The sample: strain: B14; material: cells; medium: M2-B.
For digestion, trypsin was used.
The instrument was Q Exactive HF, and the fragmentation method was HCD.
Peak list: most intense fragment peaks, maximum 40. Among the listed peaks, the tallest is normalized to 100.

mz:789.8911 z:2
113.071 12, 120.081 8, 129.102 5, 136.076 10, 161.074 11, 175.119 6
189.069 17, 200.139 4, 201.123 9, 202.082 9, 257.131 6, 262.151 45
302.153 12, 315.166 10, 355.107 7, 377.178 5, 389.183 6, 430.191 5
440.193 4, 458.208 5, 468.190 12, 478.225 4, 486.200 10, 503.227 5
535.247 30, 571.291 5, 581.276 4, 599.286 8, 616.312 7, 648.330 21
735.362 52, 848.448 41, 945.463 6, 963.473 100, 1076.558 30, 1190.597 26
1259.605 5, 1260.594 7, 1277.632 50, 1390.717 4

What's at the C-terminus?
Residue: arginine (R).

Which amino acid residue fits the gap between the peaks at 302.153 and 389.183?
The gap amounts to 87.030; the matching residue is serine (S) at residue mass 87.032.

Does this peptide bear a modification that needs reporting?
Negative.

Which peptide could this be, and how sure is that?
{"GMISNIDLSLGTDSR": 0.99}

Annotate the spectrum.
a2 = 161.074, y1 = 175.119, b2 = 189.069, internal IS = 201.123, internal SN = 202.082, y2 = 262.151, b3 = 302.153, internal ISN = 315.166, y3 = 377.178, b4 = 389.183, internal SNID = 430.191, y4 = 478.225, b5-NH3 = 486.200, b5 = 503.227, y5 = 535.247, b6-NH3 = 599.286, b6 = 616.312, y6 = 648.330, y7 = 735.362, y8 = 848.448, y9-H2O = 945.463, y9 = 963.473, y10 = 1076.558, y11 = 1190.597, y12-NH3 = 1260.594, y12 = 1277.632, y13 = 1390.717

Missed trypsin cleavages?
No, none.